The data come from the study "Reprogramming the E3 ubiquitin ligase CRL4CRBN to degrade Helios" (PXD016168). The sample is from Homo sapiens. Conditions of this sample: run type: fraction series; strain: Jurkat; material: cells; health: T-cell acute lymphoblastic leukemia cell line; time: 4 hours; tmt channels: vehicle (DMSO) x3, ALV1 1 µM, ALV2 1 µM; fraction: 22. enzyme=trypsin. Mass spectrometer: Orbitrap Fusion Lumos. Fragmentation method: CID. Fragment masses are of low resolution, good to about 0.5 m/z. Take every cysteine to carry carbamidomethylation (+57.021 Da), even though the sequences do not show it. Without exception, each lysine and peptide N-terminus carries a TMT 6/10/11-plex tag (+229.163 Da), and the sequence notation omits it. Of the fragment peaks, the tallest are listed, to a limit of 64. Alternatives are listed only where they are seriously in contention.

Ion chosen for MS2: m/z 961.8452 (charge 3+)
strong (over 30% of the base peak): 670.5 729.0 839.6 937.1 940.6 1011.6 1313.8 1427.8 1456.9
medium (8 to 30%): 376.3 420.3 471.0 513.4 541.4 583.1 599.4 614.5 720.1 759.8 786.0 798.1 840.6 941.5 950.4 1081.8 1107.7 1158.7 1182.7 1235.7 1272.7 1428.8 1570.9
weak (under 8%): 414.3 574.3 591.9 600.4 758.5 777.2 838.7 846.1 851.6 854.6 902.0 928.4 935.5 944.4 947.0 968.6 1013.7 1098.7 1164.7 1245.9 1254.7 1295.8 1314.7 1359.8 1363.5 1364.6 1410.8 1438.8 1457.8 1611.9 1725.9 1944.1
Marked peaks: {"376.3": "y1", "414.3": "b2", "420.3": "y5++", "471.0": "y6++", "513.4": "y2", "541.4": "b9++", "591.9": "b10++", "599.4": "b4", "600.4": "b4 M+1", "614.5": "y3", "670.5": "b5", "720.1": "y11-H2O++", "729.0": "y11++", "777.2": "y12-H2O++", "786.0": "y12++", "839.6": "y5", "840.6": "y5 M+1", "851.6": "y13++", "902.0": "y14++", "937.1": "b16++", "940.6": "y6", "941.5": "y6 M+1", "968.6": "b8", "1011.6": "y7", "1081.8": "b9", "1098.7": "y18-H2O++", "1107.7": "y18++", "1158.7": "y8", "1164.7": "b10-H2O", "1182.7": "b10", "1235.7": "y21++", "1245.9": "b22-H2O++", "1272.7": "y9", "1295.8": "b11-H2O", "1313.8": "b11", "1314.7": "b11 M+1", "1359.8": "y10", "1410.8": "b12-NH3", "1427.8": "b12", "1428.8": "b12 M+1", "1438.8": "y11-H2O", "1456.9": "y11", "1457.8": "y11 M+1", "1570.9": "y12", "1611.9": "b14", "1725.9": "b15", "1944.1": "b17"}
Ranking:
1) AIGQAPSNLTMNPSNFATPQTHK, 0.99
Cleavages seen: 17 of 22 | Source protein: Nuclear receptor coactivator 6 (NCOA6, Q14686) | Species: Homo sapiens | Observed mass: 2882.514 Da